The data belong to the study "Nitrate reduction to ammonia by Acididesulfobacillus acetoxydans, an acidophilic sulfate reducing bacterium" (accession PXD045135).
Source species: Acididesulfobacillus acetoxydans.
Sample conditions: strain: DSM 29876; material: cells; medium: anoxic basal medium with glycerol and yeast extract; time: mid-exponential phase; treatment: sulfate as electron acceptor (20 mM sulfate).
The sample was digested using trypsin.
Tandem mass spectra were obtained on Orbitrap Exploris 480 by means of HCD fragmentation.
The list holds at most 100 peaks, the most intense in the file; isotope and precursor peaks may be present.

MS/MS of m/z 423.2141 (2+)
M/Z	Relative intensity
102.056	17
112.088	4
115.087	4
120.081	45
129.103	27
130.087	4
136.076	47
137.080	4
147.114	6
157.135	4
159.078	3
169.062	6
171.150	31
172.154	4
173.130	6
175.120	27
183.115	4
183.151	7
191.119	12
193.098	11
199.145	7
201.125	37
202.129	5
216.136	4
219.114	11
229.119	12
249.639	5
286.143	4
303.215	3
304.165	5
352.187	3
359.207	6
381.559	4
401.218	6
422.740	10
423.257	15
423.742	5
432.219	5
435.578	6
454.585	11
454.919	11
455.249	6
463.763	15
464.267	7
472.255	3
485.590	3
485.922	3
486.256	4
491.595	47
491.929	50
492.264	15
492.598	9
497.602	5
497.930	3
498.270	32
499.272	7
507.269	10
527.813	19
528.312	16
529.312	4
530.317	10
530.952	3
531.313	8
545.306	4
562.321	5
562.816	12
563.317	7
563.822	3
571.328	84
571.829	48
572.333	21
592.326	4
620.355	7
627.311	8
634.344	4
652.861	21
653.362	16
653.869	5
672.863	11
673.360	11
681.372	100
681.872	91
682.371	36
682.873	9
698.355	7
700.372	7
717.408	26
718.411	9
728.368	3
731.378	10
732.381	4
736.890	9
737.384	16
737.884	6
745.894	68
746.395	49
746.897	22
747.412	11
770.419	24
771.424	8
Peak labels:
175.120 y1 +R
304.165 y2 +E
401.218 y3 +P
498.270 y4 +P
249.639 y4^2
627.311 y5 +E
698.355 y6 +A
219.114 b2 +FA
191.119 a2
102.056 immonium E
112.088 immonium R-NH3
120.081 immonium F
499.272 y4 M+1
ID: FAEPPER - 0.85
PTMs: none; Calculated monoisotopic mass: 844.4079 Da; Mass error: +6.8 ppm; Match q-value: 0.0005; Protein match: Phenylacetate-coenzyme A ligase (DEACI_0825, A0A8S0XCR7); Organism: Acididesulfobacillus acetoxydans; Specificity: one end was not made by the enzyme; Stretches of unproven order: none